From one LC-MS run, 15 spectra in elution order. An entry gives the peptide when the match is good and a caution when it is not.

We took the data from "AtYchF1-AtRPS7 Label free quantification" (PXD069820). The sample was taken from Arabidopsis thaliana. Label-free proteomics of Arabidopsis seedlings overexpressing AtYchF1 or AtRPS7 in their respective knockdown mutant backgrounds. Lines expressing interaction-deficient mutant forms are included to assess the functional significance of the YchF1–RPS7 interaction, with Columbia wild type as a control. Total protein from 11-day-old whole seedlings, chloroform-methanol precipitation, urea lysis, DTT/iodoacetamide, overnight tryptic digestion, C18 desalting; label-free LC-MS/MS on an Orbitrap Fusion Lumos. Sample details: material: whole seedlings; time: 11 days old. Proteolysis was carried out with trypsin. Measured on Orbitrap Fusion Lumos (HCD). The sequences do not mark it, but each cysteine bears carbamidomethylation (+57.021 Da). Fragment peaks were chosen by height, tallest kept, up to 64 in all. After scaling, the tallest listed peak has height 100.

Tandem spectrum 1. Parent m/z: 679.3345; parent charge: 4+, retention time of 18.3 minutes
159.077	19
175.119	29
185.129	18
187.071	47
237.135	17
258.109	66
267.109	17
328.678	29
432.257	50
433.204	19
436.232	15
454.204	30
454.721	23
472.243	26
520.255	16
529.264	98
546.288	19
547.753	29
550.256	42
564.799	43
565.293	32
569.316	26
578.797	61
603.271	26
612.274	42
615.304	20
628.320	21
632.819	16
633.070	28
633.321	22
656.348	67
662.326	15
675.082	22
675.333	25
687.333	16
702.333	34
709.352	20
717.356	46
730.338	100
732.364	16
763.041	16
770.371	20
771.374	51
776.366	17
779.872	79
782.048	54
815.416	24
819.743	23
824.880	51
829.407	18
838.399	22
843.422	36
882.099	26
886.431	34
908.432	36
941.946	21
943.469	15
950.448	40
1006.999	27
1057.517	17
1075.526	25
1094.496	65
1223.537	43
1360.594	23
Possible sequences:
  ADAIGHHIQNVVVHEGEHDSHGSIR 99%
Modified residues: none | Monoisotopic mass: 2713.3069 Da | From protein: AT4G23670 protein (At4g23670, Q9SUR0) | Position in protein: 32-56
Peak annotations:
* 159.077 = a2
* 175.119 = y1
* 185.129 = int AI
* 187.071 = b2
* 237.135 = int VH
* 258.109 = b3
* 267.109 = int HE
* 328.678 = y6^2+
* 432.257 = y4
* 454.204 = y12^3+
* 454.721 = y8^2+
* 472.243 = b9^2+
* 520.255 = y14^3+
* 529.264 = b10^2+
* 547.753 = y10^2+
* 569.316 = y5
* 578.797 = b11^2+
* 603.271 = y11-H2O^2+
* 612.274 = y11^2+
* 632.819 = y23^4+
* 633.070 = y23^4+ isotope
* 633.321 = y23^4+ 2nd isotope
* 656.348 = y6
* 675.082 = parent-NH3^4+
* 675.333 = parent-NH3^4+ isotope
* 702.333 = b7
* 717.356 = y19^3+
* 730.338 = y13^2+
* 763.041 = y20^3+
* 771.374 = y7
* 779.872 = y14^2+
* 782.048 = y21^3+
* 815.416 = b8
* 819.743 = y22^3+
* 829.407 = y15^2+
* 843.422 = y23^3+
* 886.431 = y16^2+
* 908.432 = y8
* 941.946 = y17-NH3^2+
* 943.469 = b9
* 1006.999 = y18^2+
* 1057.517 = b10
* 1075.526 = y19^2+
* 1094.496 = y10
* 1223.537 = y11
* 1360.594 = y12

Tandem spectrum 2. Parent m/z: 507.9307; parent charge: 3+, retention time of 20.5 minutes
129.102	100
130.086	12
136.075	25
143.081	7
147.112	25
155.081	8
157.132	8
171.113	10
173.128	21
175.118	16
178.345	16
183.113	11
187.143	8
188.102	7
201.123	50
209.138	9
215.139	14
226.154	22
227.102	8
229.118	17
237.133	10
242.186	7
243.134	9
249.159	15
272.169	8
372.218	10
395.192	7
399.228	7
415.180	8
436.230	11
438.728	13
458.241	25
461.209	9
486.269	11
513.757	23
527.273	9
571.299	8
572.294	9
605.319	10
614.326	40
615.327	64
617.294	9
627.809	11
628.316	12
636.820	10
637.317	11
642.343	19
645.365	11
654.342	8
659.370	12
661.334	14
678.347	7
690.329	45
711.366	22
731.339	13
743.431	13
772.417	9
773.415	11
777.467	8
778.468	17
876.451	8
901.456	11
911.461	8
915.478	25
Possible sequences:
  NTPGVAADVGHINTR 45%
Peak annotations:
* 175.118 = y1
* 188.102 = a2
* 436.230 = y13^3+
* 486.269 = y4-NH3
* 527.273 = y10^2+
* 605.319 = y12^2+
* 911.461 = y8

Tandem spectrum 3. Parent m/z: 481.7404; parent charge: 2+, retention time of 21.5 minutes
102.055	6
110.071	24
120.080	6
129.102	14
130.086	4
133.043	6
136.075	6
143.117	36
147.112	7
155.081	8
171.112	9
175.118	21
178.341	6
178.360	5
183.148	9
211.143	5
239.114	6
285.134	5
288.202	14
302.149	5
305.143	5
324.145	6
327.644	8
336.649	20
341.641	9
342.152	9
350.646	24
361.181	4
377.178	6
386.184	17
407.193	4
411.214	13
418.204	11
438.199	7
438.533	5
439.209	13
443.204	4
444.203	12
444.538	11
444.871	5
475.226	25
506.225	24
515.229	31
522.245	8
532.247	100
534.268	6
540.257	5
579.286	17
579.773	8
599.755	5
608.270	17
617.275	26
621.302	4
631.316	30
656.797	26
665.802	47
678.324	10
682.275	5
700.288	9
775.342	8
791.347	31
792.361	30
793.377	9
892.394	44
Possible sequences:
  GINGSMDLR 90%
Modified residues: none | Monoisotopic mass: 961.4651 Da
Peak annotations:
* 143.117 = a2
* 171.112 = b2
* 175.118 = y1
* 288.202 = y2
* 302.149 = y5-H2O^2+
* 534.268 = y4
* 621.302 = y5
* 678.324 = y6
* 775.342 = y7-NH3
* 792.361 = y7

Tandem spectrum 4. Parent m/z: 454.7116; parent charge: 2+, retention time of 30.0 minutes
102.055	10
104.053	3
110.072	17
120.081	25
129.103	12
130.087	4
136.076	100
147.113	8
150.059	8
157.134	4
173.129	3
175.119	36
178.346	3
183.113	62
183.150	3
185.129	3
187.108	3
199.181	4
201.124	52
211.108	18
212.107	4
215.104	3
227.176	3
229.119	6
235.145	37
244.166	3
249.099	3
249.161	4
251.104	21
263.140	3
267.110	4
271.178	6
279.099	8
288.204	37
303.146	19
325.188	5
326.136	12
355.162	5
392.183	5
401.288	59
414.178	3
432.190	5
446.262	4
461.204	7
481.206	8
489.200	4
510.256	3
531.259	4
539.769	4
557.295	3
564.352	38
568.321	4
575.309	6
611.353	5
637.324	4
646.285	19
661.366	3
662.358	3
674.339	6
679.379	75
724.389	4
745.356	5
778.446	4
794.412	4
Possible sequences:
  YVDVEHF 80%
Peak annotations:
* 102.055 = E immonium
* 110.072 = H immonium
* 120.081 = F immonium
* 136.076 = Y immonium
* 235.145 = a2
* 263.140 = b2
* 303.146 = y2
* 414.178 = y3-H2O
* 432.190 = y3
* 481.206 = int DVEH
* 531.259 = y4
* 646.285 = y5
* 745.356 = y6

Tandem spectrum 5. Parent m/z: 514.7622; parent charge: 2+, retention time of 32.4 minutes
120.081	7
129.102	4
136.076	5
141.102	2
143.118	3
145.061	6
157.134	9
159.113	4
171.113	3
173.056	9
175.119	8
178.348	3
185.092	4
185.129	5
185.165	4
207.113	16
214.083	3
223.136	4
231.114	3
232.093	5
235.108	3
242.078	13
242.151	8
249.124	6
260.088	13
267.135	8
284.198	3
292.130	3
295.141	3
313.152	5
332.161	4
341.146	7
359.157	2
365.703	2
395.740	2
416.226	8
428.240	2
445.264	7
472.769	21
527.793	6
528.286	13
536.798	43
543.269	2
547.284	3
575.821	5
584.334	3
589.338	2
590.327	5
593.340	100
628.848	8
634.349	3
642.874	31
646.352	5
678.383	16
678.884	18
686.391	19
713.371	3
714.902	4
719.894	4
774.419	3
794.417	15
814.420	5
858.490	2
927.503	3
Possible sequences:
  SFGFSSQLR 35%
Peak annotations:
* 120.081 = F immonium
* 175.119 = y1
* 207.113 = a2
* 235.108 = b2
* 292.130 = b3
* 590.327 = y5
* 794.417 = y7

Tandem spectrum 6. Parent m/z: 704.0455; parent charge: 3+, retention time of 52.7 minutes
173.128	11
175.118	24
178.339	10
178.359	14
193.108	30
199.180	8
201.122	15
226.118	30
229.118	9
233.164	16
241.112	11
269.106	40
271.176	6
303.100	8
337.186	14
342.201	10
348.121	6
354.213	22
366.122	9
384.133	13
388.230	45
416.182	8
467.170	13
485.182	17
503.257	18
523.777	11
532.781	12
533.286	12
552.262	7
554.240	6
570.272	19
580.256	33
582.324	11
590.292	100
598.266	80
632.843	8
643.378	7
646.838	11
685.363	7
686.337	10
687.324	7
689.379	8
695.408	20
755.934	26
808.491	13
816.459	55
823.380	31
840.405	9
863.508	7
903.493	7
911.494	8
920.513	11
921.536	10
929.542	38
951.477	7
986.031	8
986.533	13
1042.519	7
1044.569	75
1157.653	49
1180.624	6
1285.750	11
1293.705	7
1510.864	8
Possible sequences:
  HMDTLPQKLDLLLSDAAAR with an M+2 precursor 99%
Modified residues: none | Monoisotopic mass: 2107.1096 Da | From protein: Adenylosuccinate synthetase, chloroplastic (PURA, Q96529) | Position in protein: 219-237
Peak annotations:
* 173.128 = int LS-CO
* 175.118 = y1
* 201.122 = int LS
* 226.118 = int PQ
* 229.118 = int LD
* 241.112 = a2
* 269.106 = b2
* 342.201 = int LDL
* 348.121 = int MDT
* 354.213 = int PQK
* 366.122 = b3-H2O
* 384.133 = b3
* 388.230 = y4
* 467.170 = b4-H2O
* 485.182 = b4
* 503.257 = y5
* 523.777 = b9-H2O^2+
* 532.781 = b9^2+
* 533.286 = b9^2+ isotope
* 570.272 = a5
* 580.256 = b5-H2O
* 582.324 = int PQKLD
* 590.292 = y6
* 598.266 = b5
* 643.378 = y12^2+
* 646.838 = b11^2+
* 685.363 = y7-H2O
* 695.408 = int PQKLDL
* 755.934 = y14^2+
* 816.459 = y8
* 823.380 = b7
* 920.513 = y17^2+
* 929.542 = y9
* 951.477 = b8
* 986.031 = y18^2+
* 986.533 = y18^2+ isotope
* 1044.569 = y10
* 1157.653 = y11
* 1285.750 = y12
* 1510.864 = y14

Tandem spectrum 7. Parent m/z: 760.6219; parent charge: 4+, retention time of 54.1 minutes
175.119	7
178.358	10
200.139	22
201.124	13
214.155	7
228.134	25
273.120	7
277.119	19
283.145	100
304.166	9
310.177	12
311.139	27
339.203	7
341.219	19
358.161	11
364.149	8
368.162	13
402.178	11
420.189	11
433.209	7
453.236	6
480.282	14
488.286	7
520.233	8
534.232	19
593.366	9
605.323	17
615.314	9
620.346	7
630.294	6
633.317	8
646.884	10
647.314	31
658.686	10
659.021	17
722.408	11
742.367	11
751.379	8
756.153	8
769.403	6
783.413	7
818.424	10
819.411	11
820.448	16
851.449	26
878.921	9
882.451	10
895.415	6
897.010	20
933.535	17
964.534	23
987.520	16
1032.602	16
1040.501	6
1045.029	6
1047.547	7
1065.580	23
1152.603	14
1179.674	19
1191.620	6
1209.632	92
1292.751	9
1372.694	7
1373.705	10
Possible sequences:
  IFSHPDVAKEEPWYGIEQEYTLMQK with an M+1 precursor 60%
Peak annotations:
* 620.346 = y5
* 633.317 = y10-NH3^2+
* 783.413 = y6
* 878.921 = b15^2+
* 895.415 = y7-NH3
* 1040.501 = y8

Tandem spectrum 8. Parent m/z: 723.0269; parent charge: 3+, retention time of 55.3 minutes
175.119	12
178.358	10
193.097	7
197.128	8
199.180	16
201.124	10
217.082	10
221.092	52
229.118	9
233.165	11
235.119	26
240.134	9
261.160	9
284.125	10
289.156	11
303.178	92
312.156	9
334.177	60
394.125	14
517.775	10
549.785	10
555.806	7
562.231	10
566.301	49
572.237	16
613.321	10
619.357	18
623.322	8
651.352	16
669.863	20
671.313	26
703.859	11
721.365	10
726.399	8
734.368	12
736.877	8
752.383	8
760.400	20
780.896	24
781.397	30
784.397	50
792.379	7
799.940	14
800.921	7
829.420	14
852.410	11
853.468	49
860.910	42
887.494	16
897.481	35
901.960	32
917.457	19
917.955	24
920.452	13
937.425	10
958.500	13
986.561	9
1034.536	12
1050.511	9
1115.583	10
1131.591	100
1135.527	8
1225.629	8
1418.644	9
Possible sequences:
  YGLLCGSDGLPHLIVN[Ammonia-loss]GDQR 70%
Peak annotations:
* 175.119 = y1
* 193.097 = a2
* 221.092 = b2
* 235.119 = int PH
* 303.178 = y2
* 334.177 = b3
* 517.775 = y9^2+
* 566.301 = y10^2+
* 651.352 = y12^2+
* 671.313 = y6
* 752.383 = y14^2+
* 780.896 = y15^2+
* 781.397 = y15^2+ isotope
* 784.397 = y7
* 860.910 = y16^2+
* 897.481 = y8
* 917.457 = y17^2+
* 917.955 = y17^2+ isotope
* 1034.536 = y9
* 1131.591 = y10

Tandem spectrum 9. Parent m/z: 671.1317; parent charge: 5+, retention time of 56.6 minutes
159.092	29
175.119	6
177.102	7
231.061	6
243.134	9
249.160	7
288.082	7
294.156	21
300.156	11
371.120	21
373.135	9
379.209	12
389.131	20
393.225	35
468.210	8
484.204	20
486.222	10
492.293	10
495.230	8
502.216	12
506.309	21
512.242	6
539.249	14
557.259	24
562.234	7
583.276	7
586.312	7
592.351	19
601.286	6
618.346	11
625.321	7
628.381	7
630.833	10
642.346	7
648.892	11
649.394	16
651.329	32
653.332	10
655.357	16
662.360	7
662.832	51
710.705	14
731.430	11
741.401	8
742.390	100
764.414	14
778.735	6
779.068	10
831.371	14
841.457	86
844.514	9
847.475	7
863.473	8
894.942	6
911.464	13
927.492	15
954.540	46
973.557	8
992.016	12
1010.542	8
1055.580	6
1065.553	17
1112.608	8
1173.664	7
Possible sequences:
  IKDACENWGFFECVNHGISLELLDKVEK with an M+1 precursor 90%
Modified residues: only the fixed ones | Monoisotopic mass: 3349.6111 Da | From protein: 1-aminocyclopropane-1-carboxylate oxidase 4 (ACO4, Q06588) | Position in protein: 24-51
Peak annotations:
* 159.092 = W immonium
* 618.346 = y5
* 710.705 = y18^3+
* 731.430 = y6
* 778.735 = y20^3+
* 779.068 = y20^3+ isotope
* 831.371 = b7
* 844.514 = y7
* 847.475 = y15^2+
* 927.492 = y16^2+
* 973.557 = y8
* 992.016 = y17^2+
* 1065.553 = y18^2+
* 1173.664 = y10

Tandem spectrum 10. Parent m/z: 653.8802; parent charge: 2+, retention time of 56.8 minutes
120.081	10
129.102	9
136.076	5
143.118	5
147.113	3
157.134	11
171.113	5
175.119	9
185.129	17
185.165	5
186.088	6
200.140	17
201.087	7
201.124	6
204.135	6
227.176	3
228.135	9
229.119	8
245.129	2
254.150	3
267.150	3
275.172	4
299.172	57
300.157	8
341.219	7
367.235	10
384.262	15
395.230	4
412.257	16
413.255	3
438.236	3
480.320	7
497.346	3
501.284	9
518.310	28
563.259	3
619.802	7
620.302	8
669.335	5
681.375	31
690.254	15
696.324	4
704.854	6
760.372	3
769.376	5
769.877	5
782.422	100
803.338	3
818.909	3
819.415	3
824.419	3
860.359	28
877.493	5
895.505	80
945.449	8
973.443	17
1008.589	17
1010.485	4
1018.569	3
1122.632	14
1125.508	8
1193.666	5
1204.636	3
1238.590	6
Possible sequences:
  LANLLTYPFVR 99%
Modified residues: none | Monoisotopic mass: 1305.7445 Da
Peak annotations:
* 120.081 = F immonium
* 136.076 = Y immonium
* 157.134 = a2
* 175.119 = y1
* 185.129 = b2
* 186.088 = int AN
* 200.140 = int NL-CO
* 227.176 = int LL
* 228.135 = int NL
* 245.129 = int PF
* 299.172 = b3
* 341.219 = int NLL
* 384.262 = a4
* 395.230 = b4-NH3
* 412.257 = b4
* 501.284 = y4-NH3
* 518.310 = y4
* 681.375 = y5
* 782.422 = y6
* 877.493 = y7-H2O
* 895.505 = y7
* 1008.589 = y8
* 1122.632 = y9
* 1193.666 = y10

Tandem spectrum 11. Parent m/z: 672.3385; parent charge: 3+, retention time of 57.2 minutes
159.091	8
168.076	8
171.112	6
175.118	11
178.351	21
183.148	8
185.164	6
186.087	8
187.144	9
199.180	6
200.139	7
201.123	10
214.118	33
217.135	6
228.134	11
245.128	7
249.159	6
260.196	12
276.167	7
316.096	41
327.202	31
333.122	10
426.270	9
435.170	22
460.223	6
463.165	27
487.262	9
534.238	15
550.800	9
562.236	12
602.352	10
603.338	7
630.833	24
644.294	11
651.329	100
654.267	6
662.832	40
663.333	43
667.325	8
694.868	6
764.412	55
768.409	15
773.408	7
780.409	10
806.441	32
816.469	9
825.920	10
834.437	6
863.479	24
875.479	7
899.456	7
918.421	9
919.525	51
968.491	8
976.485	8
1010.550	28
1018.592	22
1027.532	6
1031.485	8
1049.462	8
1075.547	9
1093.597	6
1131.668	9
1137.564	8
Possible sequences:
  ESFDFRPGMMTINLDLK with an M+1 precursor 80%
Peak annotations:
* 260.196 = y2
* 534.238 = b9^2+
* 602.352 = y5
* 694.868 = y12^2+
* 768.409 = y13^2+
* 816.469 = y7
* 825.920 = y14^2+
* 899.456 = y15^2+
* 918.421 = b8-H2O
* 1049.462 = b9-H2O

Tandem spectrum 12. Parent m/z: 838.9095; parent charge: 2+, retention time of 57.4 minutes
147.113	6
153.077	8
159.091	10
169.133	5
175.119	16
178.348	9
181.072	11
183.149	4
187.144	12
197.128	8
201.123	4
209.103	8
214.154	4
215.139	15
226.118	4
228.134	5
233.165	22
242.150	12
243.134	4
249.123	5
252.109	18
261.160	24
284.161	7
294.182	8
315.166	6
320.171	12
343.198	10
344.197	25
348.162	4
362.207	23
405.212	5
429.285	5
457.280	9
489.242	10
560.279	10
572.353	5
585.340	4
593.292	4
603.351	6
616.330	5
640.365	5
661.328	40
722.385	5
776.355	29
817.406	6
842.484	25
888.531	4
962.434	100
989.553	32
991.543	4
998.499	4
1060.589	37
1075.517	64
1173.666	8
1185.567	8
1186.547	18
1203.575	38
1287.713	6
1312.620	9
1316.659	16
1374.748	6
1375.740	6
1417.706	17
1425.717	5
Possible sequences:
  [Carbamyl]-HAIGEQFEWIEFK 40%
Peak annotations:
* 147.113 = y1
* 153.077 = a1
* 159.091 = W immonium
* 181.072 = b1
* 252.109 = b2
* 294.182 = y2
* 405.212 = y3-H2O
* 722.385 = y5
* 998.499 = y7
* 1312.620 = y10

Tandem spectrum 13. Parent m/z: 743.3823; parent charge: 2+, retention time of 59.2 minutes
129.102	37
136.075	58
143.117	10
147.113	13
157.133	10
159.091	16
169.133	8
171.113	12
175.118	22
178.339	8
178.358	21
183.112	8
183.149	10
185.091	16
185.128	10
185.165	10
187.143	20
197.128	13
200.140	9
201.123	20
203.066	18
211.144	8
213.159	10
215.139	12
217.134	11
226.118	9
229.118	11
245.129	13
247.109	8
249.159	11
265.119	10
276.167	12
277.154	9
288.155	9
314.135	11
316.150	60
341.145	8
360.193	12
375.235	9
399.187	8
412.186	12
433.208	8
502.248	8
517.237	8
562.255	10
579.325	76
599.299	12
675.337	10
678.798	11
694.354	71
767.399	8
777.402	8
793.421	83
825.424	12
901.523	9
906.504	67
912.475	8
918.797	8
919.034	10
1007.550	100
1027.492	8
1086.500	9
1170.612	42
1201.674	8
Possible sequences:
  SDLYTLVDGFVTR 99%
Modified residues: none | Monoisotopic mass: 1484.7511 Da
Peak annotations:
* 136.075 = Y immonium
* 175.118 = y1
* 183.112 = int VT-H2O
* 185.165 = int LV-CO
* 187.143 = int TL-CO
* 197.128 = int TL-H2O
* 201.123 = int VT
* 203.066 = b2
* 213.159 = int LV
* 215.139 = int TL
* 229.118 = int DL
* 247.109 = int YT-H2O
* 249.159 = int LY-CO
* 265.119 = int YT
* 276.167 = y2
* 277.154 = int LY
* 288.155 = a3
* 316.150 = b3
* 375.235 = y3
* 562.255 = b5-H2O
* 579.325 = y5
* 675.337 = b6-H2O
* 694.354 = y6
* 793.421 = y7
* 906.504 = y8
* 1007.550 = y9
* 1170.612 = y10

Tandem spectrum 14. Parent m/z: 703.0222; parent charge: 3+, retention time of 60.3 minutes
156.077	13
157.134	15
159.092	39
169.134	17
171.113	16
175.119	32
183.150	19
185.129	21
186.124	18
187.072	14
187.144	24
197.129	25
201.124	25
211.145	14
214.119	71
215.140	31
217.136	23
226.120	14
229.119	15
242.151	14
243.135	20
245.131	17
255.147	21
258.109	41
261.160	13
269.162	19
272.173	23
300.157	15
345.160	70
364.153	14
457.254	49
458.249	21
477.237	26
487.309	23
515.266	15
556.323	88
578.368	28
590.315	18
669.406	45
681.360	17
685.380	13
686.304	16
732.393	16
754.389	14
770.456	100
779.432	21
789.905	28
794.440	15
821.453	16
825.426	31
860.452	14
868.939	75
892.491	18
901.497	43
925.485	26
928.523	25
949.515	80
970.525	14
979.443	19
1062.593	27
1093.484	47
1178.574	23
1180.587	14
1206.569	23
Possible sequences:
  AGELSAAEIDNLMTIVANPR + a sodium ion in place of a proton (+21.982 Da) (site open) 90%
Peak annotations:
* 171.113 = int VA
* 175.119 = y1
* 187.072 = int GE
* 187.144 = int TI-CO
* 197.129 = int TI-H2O
* 201.124 = int LS
* 215.140 = int TI
* 243.135 = int EL
* 255.147 = y2-NH3
* 258.109 = b3
* 272.173 = y2
* 300.157 = int GEL
* 457.254 = y4
* 556.323 = y5
* 669.406 = y6
* 754.389 = y13^2+
* 770.456 = y7
* 789.905 = y14^2+
* 825.426 = y15^2+
* 868.939 = y16^2+
* 901.497 = y8
* 925.485 = y17^2+
* 979.443 = b10
* 1093.484 = b11
* 1178.574 = a12
* 1206.569 = b12

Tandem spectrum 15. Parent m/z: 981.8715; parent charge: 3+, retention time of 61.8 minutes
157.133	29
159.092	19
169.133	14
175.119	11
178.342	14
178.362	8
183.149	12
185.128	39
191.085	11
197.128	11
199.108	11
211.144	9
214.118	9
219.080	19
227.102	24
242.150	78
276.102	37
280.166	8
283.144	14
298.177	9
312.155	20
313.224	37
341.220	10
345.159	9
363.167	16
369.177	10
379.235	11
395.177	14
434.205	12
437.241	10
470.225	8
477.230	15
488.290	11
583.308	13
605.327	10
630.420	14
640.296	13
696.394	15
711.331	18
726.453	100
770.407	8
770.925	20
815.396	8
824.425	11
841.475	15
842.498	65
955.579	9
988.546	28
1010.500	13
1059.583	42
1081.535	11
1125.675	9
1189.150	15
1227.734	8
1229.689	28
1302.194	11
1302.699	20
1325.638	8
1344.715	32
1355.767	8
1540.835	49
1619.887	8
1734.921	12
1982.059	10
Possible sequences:
  AIGVPEPLSVFVDTYETGLIPDKEILK 90%
Modified residues: none | Monoisotopic mass: 2942.5892 Da
Peak annotations:
* 157.133 = a2
* 185.128 = b2
* 242.150 = b3
* 280.166 = int PLS-H2O
* 298.177 = int PLS
* 313.224 = a4
* 341.220 = b4
* 437.241 = int PEPL
* 470.225 = int PDKE
* 583.308 = int PDKEI
* 630.420 = y5
* 696.394 = int PDKEIL
* 842.498 = y7
* 955.579 = y8
* 1125.675 = y10
* 1189.150 = y21^2+
* 1302.194 = y23^2+
* 1302.699 = y23^2+ isotope
* 1355.767 = y12
* 1619.887 = y14
* 1734.921 = y15